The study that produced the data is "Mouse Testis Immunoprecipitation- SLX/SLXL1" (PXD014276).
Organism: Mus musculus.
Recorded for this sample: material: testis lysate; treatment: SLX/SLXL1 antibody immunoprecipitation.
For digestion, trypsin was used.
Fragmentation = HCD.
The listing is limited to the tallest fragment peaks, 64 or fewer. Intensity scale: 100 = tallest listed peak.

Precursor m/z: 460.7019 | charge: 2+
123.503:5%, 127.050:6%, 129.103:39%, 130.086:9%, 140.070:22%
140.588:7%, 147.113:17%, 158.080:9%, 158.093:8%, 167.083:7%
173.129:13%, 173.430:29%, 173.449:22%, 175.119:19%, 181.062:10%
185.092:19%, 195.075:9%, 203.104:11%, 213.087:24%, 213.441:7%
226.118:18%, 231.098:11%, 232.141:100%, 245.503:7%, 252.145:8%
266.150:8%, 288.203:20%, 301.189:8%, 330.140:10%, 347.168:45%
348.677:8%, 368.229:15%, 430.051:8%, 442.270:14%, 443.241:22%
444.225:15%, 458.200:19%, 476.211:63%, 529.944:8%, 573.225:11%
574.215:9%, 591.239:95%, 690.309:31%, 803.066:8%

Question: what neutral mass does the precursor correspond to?
919.389 Da, i.e. (m/z − 1.00728) × 2.

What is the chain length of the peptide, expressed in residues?
Peptide length = 8 residues.

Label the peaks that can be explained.
158.09 = y1-NH3, 175.12 = y1, 203.10 = a2, 213.09 = b2-H2O, 231.10 = b2, 232.14 = y2, 330.14 = y3-NH3, 347.17 = y3, 458.20 = y4-H2O, 476.21 = y4, 573.23 = y5-H2O, 574.22 = y5-NH3, 591.24 = y5, 690.31 = y6

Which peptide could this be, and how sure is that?
ETVDEN[+0.9840]GR (firm)

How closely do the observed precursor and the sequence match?
m/z calculated: 460.7014. Resulting error: +1.0 ppm.

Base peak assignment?
Peak m/z 232.141 -> y2: the last 2 residues (GR), charge 1+.